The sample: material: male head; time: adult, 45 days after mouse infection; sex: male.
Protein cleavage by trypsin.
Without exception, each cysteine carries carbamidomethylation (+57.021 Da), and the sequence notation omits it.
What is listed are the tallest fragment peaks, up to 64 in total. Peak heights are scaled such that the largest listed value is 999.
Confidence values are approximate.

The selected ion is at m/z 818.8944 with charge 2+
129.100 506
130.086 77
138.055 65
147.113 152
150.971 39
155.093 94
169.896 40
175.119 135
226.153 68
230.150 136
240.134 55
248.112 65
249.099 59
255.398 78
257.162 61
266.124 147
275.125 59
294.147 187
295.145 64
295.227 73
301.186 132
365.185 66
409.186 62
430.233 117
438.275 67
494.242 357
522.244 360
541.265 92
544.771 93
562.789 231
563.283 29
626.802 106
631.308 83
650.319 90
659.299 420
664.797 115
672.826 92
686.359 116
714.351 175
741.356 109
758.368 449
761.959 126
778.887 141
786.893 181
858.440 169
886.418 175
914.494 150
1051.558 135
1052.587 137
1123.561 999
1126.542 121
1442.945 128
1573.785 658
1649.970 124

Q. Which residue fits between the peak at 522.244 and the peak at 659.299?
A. The residue mass of histidine (H) is 137.059, which matches the gap of 137.055.

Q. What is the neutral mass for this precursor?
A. 1635.774 Da, i.e. (m/z − 1.00728) × 2.

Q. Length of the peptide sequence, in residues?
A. 14 amino acid residues.

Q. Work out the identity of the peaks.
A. 129.100 -> a2, 130.086 -> y1-NH3, 147.113 -> y1, 230.150 -> y2-CH4SO, 294.147 -> y2, 301.186 -> y3-CH4SO, 365.185 -> y3, 494.242 -> a5, 522.244 -> b5, 563.283 -> b10-H2O^2+, 626.802 -> y10^2+, 631.308 -> a6, 659.299 -> b6, 758.368 -> b7, 786.893 -> prec-CH4SO^2+, 886.418 -> b8, 914.494 -> y8-CH4SO, 1051.558 -> y9-CH4SO, 1126.542 -> b10-NH3

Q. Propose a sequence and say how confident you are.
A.
1. VGNNHHVQKEEAM(+15.99)K	99%

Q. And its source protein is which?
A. Large ribosomal subunit protein uL5 (G4VMJ5), residues 154 to 167.

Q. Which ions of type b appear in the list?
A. b5, b6, b7 and b8.

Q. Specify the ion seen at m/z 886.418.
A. The ion at m/z 886.418 is b8, corresponding to the first 8 residues (VGNNHHVQ), charge 1+.